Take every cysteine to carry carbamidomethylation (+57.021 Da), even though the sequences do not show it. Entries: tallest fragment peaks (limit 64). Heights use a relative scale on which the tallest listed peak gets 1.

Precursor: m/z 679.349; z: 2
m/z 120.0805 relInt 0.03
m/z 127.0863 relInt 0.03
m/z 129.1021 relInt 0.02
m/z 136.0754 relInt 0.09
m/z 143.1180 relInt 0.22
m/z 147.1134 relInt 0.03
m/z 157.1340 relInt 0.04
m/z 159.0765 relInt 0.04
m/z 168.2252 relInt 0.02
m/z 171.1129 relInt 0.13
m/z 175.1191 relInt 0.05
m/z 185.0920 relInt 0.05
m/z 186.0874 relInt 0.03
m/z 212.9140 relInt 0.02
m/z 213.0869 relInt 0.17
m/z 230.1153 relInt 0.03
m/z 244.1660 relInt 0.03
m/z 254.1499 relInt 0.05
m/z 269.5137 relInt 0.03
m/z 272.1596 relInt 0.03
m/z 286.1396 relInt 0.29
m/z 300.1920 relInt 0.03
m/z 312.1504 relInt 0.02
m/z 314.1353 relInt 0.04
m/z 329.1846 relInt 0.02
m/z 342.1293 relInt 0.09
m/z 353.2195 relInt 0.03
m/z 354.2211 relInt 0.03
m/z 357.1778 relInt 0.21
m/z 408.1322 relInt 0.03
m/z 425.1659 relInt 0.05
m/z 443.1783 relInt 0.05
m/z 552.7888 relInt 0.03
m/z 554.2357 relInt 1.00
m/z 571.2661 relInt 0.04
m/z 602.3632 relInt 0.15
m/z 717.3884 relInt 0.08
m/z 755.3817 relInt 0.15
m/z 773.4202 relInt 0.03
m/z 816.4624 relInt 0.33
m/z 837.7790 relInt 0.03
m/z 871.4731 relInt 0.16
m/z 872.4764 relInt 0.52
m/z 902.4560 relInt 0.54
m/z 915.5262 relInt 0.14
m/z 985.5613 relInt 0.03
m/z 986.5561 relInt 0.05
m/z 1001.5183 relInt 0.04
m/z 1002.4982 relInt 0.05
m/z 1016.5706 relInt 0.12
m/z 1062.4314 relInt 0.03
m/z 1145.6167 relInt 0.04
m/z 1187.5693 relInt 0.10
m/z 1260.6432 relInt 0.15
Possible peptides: {"PDETVVDNSILR": 0.99}
Molecular formula: C57H96N16O22 | Calculated mass: 1356.6885 Da | Backbone bonds with an ion: 8 of 11 | Observed mass: 1356.683 Da | Specificity: one end was not made by the enzyme
Explained peaks:
m/z 120.0805 relInt 0.03 id ?
m/z 127.0863 relInt 0.03 id ?
m/z 129.1021 relInt 0.02 id ?
m/z 136.0754 relInt 0.09 id ?
m/z 143.1180 relInt 0.22 id ?
m/z 147.1134 relInt 0.03 id ?
m/z 157.1340 relInt 0.04 id ?
m/z 159.0765 relInt 0.04 id ?
m/z 168.2252 relInt 0.02 id ?
m/z 171.1129 relInt 0.13 id ?
m/z 175.1191 relInt 0.05 id y1
m/z 185.0920 relInt 0.05 id a2
m/z 186.0874 relInt 0.03 id ?
m/z 212.9140 relInt 0.02 id ?
m/z 213.0869 relInt 0.17 id b2
m/z 230.1153 relInt 0.03 id ?
m/z 244.1660 relInt 0.03 id ?
m/z 254.1499 relInt 0.05 id ?
m/z 269.5137 relInt 0.03 id ?
m/z 272.1596 relInt 0.03 id ?
m/z 286.1396 relInt 0.29 id ?
m/z 300.1920 relInt 0.03 id int TVV
m/z 312.1504 relInt 0.02 id ?
m/z 314.1353 relInt 0.04 id a3
m/z 329.1846 relInt 0.02 id ?
m/z 342.1293 relInt 0.09 id b3
m/z 353.2195 relInt 0.03 id ?
m/z 354.2211 relInt 0.03 id ?
m/z 357.1778 relInt 0.21 id ?
m/z 408.1322 relInt 0.03 id ?
m/z 425.1659 relInt 0.05 id b4-H2O
m/z 443.1783 relInt 0.05 id b4
m/z 552.7888 relInt 0.03 id ?
m/z 554.2357 relInt 1.00 id ?
m/z 571.2661 relInt 0.04 id ?
m/z 602.3632 relInt 0.15 id y5
m/z 717.3884 relInt 0.08 id y6
m/z 755.3817 relInt 0.15 id ?
m/z 773.4202 relInt 0.03 id ?
m/z 816.4624 relInt 0.33 id y7
m/z 837.7790 relInt 0.03 id ?
m/z 871.4731 relInt 0.16 id ?
m/z 872.4764 relInt 0.52 id ?
m/z 902.4560 relInt 0.54 id ?
m/z 915.5262 relInt 0.14 id y8
m/z 985.5613 relInt 0.03 id ?
m/z 986.5561 relInt 0.05 id ?
m/z 1001.5183 relInt 0.04 id ?
m/z 1002.4982 relInt 0.05 id ?
m/z 1016.5706 relInt 0.12 id y9
m/z 1062.4314 relInt 0.03 id ?
m/z 1145.6167 relInt 0.04 id y10
m/z 1187.5693 relInt 0.10 id ?
m/z 1260.6432 relInt 0.15 id y11

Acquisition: The study covers Spodoptera frugiperda and Trichoplusia ni. Sample details: strain: High Five; material: cells; extract: tryptic peptides, high pH reversed-phase prefractionated; method: MaxQuant Andromeda peak list, HCD FTMS. enzyme=trypsin. Note that fragments of known charge are reported as if singly charged.